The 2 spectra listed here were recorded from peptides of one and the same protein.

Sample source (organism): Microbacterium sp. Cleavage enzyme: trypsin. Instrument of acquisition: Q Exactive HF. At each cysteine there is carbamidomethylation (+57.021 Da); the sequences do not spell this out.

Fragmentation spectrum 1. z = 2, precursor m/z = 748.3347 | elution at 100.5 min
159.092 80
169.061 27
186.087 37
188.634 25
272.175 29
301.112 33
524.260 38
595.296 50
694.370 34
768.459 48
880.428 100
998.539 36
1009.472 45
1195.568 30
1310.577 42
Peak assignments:
ion	m/z
y3	524.260
y4	595.296
y5	694.370
y7	880.428
y8	1009.472
y10	1310.577
b2	186.087
b3	301.112
b2-NH3	169.061
immonium W	159.092
Possible peptides:
1. GQDWEDAVAYWR | 99%

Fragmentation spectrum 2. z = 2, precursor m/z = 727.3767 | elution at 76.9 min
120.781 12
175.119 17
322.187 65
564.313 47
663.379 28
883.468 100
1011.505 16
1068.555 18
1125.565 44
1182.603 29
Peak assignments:
ion	m/z
y1	175.119
y2	322.187
y4	564.313
y5	663.379
y7	883.468
y9	1068.555
y10	1125.565
Possible peptides:
1. IGTGGGQGYVLEFR | 99%

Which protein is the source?
3-isopropylmalate dehydratase large subunit (leuC, A0ACD4B1P6, Microbacterium maritypicum).

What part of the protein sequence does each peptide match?
IGTGGGQGYVLEFR (203-216), GQDWEDAVAYWR (264-275).

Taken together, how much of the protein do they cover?
The covered part amounts to 26 of 481 residues (5%).